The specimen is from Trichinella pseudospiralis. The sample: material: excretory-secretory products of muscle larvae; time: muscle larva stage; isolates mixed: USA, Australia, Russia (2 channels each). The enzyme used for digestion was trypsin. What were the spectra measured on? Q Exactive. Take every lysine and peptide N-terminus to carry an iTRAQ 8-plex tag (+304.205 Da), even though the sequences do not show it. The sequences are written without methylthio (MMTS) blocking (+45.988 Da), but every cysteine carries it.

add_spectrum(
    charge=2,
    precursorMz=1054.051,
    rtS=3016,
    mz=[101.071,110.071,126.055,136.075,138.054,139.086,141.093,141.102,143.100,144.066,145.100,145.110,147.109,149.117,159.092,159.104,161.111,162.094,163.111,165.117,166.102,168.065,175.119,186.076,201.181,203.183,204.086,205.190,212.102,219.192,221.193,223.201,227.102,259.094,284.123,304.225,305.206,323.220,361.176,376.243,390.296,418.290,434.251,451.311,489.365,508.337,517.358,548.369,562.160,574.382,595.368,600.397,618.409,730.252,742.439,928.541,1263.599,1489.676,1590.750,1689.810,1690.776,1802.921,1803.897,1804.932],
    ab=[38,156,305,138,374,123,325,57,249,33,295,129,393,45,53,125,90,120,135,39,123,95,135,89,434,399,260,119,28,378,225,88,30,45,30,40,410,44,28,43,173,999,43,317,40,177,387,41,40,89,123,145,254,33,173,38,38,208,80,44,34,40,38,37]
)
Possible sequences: {"IVTPEGCESVFSGK": "99%"}
PTMs: only the fixed ones | Formula: C78[13C]14H151N21[15N]2O28S2 | Backbone bonds with an ion: 9 of 13 | Precursor neutral mass: 2106.087 Da
Fragment matches:
| m/z | ion |
|---|---|
| 284.123 | int PEG |
| 390.296 | a1 |
| 418.290 | b1 |
| 451.311 | y1 |
| 489.365 | a2 |
| 508.337 | y2 |
| 517.358 | b2 |
| 562.160 | int PEGCE |
| 595.368 | y3 |
| 600.397 | b3-H2O |
| 618.409 | b3 |
| 742.439 | y4 |
| 928.541 | y6 |
| 1263.599 | y9 |
| 1489.676 | y11 |
| 1590.750 | y12 |
| 1689.810 | y13 |